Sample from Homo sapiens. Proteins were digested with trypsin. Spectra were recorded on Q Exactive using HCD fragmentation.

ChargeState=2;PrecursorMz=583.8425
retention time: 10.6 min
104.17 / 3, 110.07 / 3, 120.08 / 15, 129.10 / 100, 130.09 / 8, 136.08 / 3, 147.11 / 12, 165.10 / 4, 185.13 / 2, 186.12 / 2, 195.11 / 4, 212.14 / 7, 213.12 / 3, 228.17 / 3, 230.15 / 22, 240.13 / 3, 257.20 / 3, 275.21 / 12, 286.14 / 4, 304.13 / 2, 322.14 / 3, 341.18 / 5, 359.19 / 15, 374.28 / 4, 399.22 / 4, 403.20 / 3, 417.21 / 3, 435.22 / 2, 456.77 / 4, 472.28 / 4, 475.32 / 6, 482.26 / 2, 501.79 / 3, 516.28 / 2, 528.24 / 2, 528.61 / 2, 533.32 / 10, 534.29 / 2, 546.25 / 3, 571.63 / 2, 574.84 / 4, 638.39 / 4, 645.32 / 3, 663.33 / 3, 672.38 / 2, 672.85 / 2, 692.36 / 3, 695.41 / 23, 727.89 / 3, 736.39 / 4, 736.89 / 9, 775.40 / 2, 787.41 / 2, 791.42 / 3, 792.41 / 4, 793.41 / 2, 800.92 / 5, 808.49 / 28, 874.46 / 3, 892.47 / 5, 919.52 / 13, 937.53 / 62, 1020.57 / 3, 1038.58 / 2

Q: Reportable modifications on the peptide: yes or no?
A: The answer is no.

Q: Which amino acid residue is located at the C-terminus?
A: The residue is lysine (K).

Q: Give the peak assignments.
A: y1 +K (147.11), y2 +K (275.21), y3 +V (374.28), y4 +T (475.32), y5 +Y (638.39), y6 +G (695.41), y7 +L (808.49), y8 +E (937.53), y9^2+ +K (533.32), b2 +TK (230.15), b3 +E (359.19), b4 +L (472.28), b6 +GY (692.36), b7 +T (793.41), b8 +V (892.47), b9 +K (1020.57), y1-H2O (129.10), y1-NH3 (130.09), y2-H2O (257.20), y8-H2O (919.52), b2-H2O (212.14), b2-NH3 (213.12), b3-H2O (341.18), b7-H2O (775.40), b8-H2O (874.46), b9-H2O^2+ (501.79), p-H2O^2+ (574.84), int(VK) (228.17), int(GYT-H2O) (304.13), int(GYT) (322.14), int(LGYT) (435.22), imm Y (136.08)

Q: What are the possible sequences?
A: TKELGYTVKK
Confidence in the match: almost certain, 99%